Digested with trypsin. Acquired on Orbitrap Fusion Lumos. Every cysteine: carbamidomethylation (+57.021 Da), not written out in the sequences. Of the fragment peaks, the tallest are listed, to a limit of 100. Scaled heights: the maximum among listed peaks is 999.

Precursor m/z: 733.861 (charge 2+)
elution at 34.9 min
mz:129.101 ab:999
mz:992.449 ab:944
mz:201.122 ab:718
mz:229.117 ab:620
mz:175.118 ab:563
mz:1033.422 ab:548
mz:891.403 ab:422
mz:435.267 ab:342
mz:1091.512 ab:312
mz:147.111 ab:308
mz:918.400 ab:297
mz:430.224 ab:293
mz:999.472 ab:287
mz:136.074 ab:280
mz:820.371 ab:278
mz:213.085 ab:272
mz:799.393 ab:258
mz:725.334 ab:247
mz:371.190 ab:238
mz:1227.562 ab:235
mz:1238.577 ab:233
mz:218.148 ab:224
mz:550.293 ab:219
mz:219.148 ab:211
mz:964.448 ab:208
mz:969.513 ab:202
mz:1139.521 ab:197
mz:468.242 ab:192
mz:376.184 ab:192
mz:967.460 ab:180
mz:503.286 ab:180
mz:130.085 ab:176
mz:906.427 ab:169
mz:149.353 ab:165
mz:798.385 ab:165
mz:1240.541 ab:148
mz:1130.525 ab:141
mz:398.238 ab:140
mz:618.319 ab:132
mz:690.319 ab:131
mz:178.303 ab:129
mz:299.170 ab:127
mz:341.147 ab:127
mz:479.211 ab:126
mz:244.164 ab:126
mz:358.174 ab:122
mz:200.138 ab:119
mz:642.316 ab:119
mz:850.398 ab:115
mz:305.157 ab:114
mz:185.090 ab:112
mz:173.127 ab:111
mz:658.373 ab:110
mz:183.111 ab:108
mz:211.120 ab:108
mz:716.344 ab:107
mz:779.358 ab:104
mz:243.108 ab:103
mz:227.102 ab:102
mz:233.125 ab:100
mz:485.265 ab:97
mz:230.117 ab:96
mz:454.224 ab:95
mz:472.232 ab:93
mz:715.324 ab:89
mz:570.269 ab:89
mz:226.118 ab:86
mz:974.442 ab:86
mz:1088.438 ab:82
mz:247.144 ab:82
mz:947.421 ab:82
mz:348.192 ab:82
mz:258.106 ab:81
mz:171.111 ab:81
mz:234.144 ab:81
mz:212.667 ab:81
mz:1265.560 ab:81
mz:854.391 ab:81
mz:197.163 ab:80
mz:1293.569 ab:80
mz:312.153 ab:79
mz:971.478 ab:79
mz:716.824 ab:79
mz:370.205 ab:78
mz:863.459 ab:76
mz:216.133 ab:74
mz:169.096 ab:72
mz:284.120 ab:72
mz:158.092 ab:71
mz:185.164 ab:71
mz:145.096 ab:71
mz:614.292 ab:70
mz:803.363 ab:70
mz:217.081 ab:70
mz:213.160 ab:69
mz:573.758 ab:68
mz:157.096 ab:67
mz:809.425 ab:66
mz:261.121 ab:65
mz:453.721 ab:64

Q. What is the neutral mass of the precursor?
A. In daltons, 1465.707, from (m/z − 1.00728) × 2.

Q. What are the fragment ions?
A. 175.118 y1+, 503.286 y4+, 618.319 y5+, 820.371 y7+, 891.403 y8+, 992.449 y9+, 1091.512 y10+, 1238.577 y11+, 229.117 b2+, 376.184 b3+, 158.092 y1-NH3+, 715.324 y6-H2O+, 803.363 y7-NH3+, 974.442 y9-H2O+, 358.174 b3-H2O+, 716.344 b7-H2O+, 201.122 a2+, 348.192 a3+, 725.334 parent-NH3++

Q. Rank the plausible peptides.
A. {"EVFVTASDDQTVR": "very strong, 99%"}

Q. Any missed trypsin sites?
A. There are none.

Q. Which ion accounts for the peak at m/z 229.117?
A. m/z 229.117 is labelled b2+, which refers to the first 2 residues (EV), charge 1+.

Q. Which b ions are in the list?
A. b2 and b3.

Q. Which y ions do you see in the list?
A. y1, y4, y5, y7, y8, y9, y10 and y11.